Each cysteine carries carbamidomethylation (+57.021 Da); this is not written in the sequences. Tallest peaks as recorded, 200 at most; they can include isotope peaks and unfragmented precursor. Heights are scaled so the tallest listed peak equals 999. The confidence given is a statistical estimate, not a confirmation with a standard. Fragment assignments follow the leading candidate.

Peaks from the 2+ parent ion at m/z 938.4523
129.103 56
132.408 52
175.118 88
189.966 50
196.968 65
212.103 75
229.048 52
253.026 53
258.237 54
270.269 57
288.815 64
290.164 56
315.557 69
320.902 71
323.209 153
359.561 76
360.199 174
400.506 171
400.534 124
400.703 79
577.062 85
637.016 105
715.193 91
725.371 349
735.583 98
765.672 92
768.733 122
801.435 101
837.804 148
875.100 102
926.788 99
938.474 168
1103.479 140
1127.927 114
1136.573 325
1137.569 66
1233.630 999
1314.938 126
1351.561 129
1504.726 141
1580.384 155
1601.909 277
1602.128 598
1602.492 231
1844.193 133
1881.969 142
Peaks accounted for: 1233.630 = y11; 725.371 = y6; 1136.573 = y10; 360.199 = y3; 323.209 = int(PPK); 175.118 = y1; 1137.569 = y10 iso1
First choice: SPNTENPPKADHLDANR
Assignment confidence: 90%
Close rivals: none
Monoisotopic mass: 1874.8871 Da; Mass error: +1.6 ppm; Intensity explained: 32%; Bonds covered: 5 of 16; Source protein: Coronin (A0A3Q0KCF9); Species: Schistosoma mansoni

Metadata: The origin of the sample is Schistosoma mansoni. The sample: material: esophageal fragment; time: adult, 45 days after mouse infection. The peptides result from digestion with trypsin.